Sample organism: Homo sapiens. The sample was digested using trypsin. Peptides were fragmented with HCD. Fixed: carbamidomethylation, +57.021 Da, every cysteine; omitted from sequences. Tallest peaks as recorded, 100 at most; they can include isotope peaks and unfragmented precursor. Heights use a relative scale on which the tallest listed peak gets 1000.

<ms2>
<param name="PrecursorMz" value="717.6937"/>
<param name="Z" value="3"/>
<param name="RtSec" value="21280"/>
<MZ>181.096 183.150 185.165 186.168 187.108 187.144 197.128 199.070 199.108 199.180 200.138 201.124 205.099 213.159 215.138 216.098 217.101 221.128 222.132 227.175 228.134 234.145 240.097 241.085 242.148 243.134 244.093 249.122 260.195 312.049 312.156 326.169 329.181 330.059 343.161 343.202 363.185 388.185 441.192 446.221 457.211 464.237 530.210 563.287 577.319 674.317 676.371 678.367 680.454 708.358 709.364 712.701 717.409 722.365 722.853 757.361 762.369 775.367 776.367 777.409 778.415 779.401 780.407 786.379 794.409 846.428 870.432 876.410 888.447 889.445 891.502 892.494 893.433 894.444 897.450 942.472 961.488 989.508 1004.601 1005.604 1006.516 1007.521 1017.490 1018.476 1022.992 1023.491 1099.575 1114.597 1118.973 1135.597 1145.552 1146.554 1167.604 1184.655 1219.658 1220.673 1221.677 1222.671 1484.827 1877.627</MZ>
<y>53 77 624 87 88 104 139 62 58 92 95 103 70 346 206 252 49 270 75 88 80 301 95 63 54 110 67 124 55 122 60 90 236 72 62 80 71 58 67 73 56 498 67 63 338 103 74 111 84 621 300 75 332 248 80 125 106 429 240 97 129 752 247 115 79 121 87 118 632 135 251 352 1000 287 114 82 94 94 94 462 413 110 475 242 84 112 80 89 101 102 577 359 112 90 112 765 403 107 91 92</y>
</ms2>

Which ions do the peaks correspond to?
ion	m/z
internal-TL-CO	187.144
internal-TL-H2O	197.128
internal-LN-CO	200.138
internal-TL	215.138
internal-LN	228.134
y2	234.145
internal-QL	242.148
internal-LE	243.134
y3	363.185
b7^2	388.185
y4-H2O	446.221
y4	464.237
y5	577.319
b6	674.317
y6	708.358
y6 iso1	709.364
b13^2	722.365
b7-H2O	757.361
y7-NH3	762.369
b7	775.367
b7 iso1	776.367
y7	779.401
y7 iso1	780.407
b8-H2O	870.432
y8-NH3	876.410
b8	888.447
b8 iso1	889.445
y8	893.433
y8 iso1	894.444
y9-NH3	989.508
y9	1006.516
y9 iso1	1007.521
b9	1017.490
b10	1145.552
b10 iso1	1146.554

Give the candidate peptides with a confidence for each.
KMGLEDTLEQLNAMITESK
Confidence in the match: 0.99

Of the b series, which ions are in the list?
b6, b7, b8, b9, b10 and b13.